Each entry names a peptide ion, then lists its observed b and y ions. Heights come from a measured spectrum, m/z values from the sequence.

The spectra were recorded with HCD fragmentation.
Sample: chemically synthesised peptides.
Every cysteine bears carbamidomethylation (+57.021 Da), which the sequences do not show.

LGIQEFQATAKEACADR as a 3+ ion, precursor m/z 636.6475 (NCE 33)
748.84[100] y13²⁺
812.87[98] y14²⁺
897.93[72] y16²⁺
684.32[67] y12²⁺
721.29[37] y6
1092.51[34] y10
1021.47[34] y9
592.25[28] y5
175.12[28] y1
920.43[28] y8
849.39[27] y7
171.11[26] b2
546.76[26] y10²⁺
610.79[20] y11²⁺
869.41[17] y15²⁺
1220.57[15] y11
521.21[13] y4
511.24[11] y9²⁺
284.20[11] b3
1367.64[8] y12
425.20[7] y7²⁺
460.72[7] y8²⁺
361.18[5] y3
412.26[4] b4
1496.68[3] y13
774.38[3] b14²⁺
541.30[3] b5
290.15[3] y2
658.85[1] b12²⁺
816.43[1] b7

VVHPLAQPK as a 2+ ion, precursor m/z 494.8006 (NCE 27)
395.73[100] y7²⁺
653.40[60] y6
336.20[53] b3
244.17[10] y2
790.46[7] y7
327.20[7] y6²⁺
445.27[5] y8²⁺
199.14[4] b2
745.44[4] b7
556.35[3] y5
443.26[2] y4
617.38[1] b6
372.22[1] y3
373.22[1] b7²⁺
147.11[1] y1
546.34[1] b5
433.26[1] b4
889.53[1] y8
421.75[1] b8²⁺
309.19[1] b6²⁺
842.49[1] b8

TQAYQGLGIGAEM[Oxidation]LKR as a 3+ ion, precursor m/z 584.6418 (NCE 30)
761.91[100] y14²⁺
230.11[85] b2
820.43[56] y7
726.39[48] y13²⁺
580.83[41] y11²⁺
301.15[35] b3
644.86[32] y12²⁺
990.54[32] y9
495.77[20] y9²⁺
1160.65[17] y11
410.72[17] y7²⁺
175.12[15] y1
933.52[12] y8
552.32[12] y10²⁺
763.41[10] y6
563.33[9] y4
819.40[8] b8
692.38[8] y5
467.26[8] y8²⁺
416.30[5] y3
464.21[5] b4
649.29[4] b6
303.21[4] y2
382.21[4] y6²⁺

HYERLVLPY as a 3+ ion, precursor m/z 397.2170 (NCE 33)
399.72[100] b6²⁺
350.18[39] b5²⁺
456.26[37] b7²⁺
798.43[36] b6
182.08[35] y1
293.64[33] b4²⁺
279.13[24] y2
699.36[13] b5
301.13[9] b2
586.27[6] b4
911.51[2] b7

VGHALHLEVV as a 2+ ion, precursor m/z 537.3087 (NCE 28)
429.24[100] b8²⁺
478.77[36] b9²⁺
857.46[23] b8
364.71[14] b7²⁺
615.34[13] b6
217.15[12] y2
459.26[8] y8²⁺
728.42[7] b7
487.77[6] y9²⁺
308.17[6] b6²⁺
294.16[6] b3
118.09[5] y1
956.53[5] b9
478.28[4] b5
780.46[3] y7
596.34[2] y5
974.54[2] y9
346.20[2] y3
709.42[2] y6
917.52[1] y8
157.10[1] b2

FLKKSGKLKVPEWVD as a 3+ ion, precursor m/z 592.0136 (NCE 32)
771.46[100] b13²⁺
678.42[30] b12²⁺
233.11[29] y2
134.04[25] y1
565.38[12] b10²⁺
261.16[8] b2
1129.75[6] b10
821.00[6] b14²⁺
395.25[6] b7²⁺
517.35[5] b4
604.38[4] b5
389.25[4] b3
515.84[3] b9²⁺
645.29[3] y5

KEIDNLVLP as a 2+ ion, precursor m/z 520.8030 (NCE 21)
925.54[100] b8
812.45[77] b7
116.07[76] y1
229.15[35] y2
463.27[21] b8²⁺
406.73[18] b7²⁺
713.38[10] b6

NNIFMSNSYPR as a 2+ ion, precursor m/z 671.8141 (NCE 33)
1001.45[100] y8
229.09[63] b2
854.38[40] y7
175.12[37] y1
723.34[31] y6
342.18[30] b3
272.17[23] y2
1114.54[23] y9
636.31[11] y5
522.27[9] y4
435.24[4] y3
707.32[4] b6

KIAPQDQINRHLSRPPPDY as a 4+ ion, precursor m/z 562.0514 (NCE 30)
644.99[100] y16³⁺
182.08[97] y1
688.71[88] b18³⁺
668.67[74] y17³⁺
854.43[34] y14²⁺
732.89[33] y12²⁺
676.35[33] y11²⁺
966.99[25] y16²⁺
651.36[24] b11²⁺
706.37[24] y18³⁺
796.92[18] y13²⁺
313.22[17] b3
831.40[17] y7
918.46[12] y15²⁺
588.27[12] y5
653.36[11] b6
569.96[9] y14³⁺
531.61[8] y13³⁺
297.11[8] y2
944.48[7] y8
242.19[7] b2
434.57[6] b11³⁺
394.16[6] y3
410.28[6] b4
491.21[6] y4
618.01[5] b16³⁺
538.33[5] b5
585.66[5] b15³⁺

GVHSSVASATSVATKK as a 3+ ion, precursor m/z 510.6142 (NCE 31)
633.39[100] y6
734.44[87] y7
447.29[68] y4
546.36[51] y5
638.33[39] b7
725.36[36] b8
892.51[34] y9
567.29[33] b6
367.72[32] y7²⁺
796.39[24] b9
294.16[24] b3
805.48[24] y8
376.26[23] y3
147.11[20] y1
618.84[18] y13²⁺
275.21[16] y2
687.37[14] y14²⁺
317.20[14] y6²⁺
363.18[12] b8²⁺
446.76[12] y9²⁺
403.24[12] y8²⁺
963.55[12] y10
381.19[12] b4
468.22[11] b5
449.22[7] b10²⁺
273.68[6] y5²⁺
897.44[6] b10
398.70[3] b9²⁺
157.10[2] b2
984.47[2] b11

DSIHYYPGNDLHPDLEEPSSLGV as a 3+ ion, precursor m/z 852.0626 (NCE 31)
998.44[100] b17²⁺
453.21[87] b4
779.34[82] b6
616.27[76] b5
933.92[45] b16²⁺
175.11[32] y2
1412.62[25] b12
1275.56[22] b11
812.85[21] b14²⁺
869.40[21] b15²⁺
1162.48[19] b10
288.19[18] y3
559.31[14] y6
118.09[12] y1
706.82[7] b12²⁺

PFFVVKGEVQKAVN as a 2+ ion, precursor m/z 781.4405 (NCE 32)
392.20[100] b3
245.13[91] b2
491.27[64] b4
665.88[51] b12²⁺
590.33[26] b5
972.55[26] y9
715.41[24] b13²⁺
1131.62[23] b10
1071.62[17] y10
1003.56[14] b9
431.26[14] y4
630.36[14] b11²⁺
844.45[14] y8
904.49[12] b8
1317.75[9] y12
559.32[8] y5
659.38[7] y12²⁺
1170.68[6] y11
133.06[6] y1
232.13[5] y2
718.43[5] b6
394.22[5] y7²⁺
1259.71[4] b11
775.45[4] b7
732.91[3] y13²⁺

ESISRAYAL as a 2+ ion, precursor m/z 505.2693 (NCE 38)
680.37[100] y6
132.10[97] y1
793.46[48] y7
203.14[36] y2
880.49[25] y8
807.40[19] b7
573.30[19] b5
644.34[18] b6
593.34[14] y5
217.08[11] b2
878.44[11] b8
366.20[1] y3